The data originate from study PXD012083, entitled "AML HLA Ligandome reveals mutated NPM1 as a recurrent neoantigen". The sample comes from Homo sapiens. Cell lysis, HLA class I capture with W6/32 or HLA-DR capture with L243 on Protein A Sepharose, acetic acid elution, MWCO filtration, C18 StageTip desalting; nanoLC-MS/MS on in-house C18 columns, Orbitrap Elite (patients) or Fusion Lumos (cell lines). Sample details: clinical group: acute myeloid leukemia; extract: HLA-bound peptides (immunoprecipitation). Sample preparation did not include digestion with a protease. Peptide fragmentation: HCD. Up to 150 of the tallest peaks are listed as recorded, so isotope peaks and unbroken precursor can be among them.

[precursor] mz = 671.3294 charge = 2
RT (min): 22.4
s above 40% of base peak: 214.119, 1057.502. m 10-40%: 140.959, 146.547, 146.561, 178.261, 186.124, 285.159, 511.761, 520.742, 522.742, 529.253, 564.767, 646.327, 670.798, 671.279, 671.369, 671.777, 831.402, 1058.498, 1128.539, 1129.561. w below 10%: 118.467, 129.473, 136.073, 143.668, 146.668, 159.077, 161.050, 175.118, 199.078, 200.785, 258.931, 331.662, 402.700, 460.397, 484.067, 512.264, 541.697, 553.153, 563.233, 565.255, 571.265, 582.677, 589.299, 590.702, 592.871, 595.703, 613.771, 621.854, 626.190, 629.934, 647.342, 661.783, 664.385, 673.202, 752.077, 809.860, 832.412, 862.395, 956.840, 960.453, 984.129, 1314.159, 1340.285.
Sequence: NVAPENAGTQQGR - firm, 99%
Modifications: none
Mass error: +0.7 ppm
Bond coverage: 7 of 12
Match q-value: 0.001
Order not fixed by the main ion series: N1-V2, N6-A7, T9-G12
Annotated peaks: [(1057.502, "y10"), (214.119, "b2"), (1058.498, "y10 isotope"), (186.124, "a2"), (529.253, "y10 2+"), (285.159, "b3"), (1128.539, "y11"), (646.327, "y6"), (831.402, "y8"), (520.742, "y10-NH3 2+"), (564.767, "y11 2+"), (960.453, "y9"), (832.412, "y8 isotope"), (589.299, "y5"), (175.118, "y1"), (159.077, "int. GT")]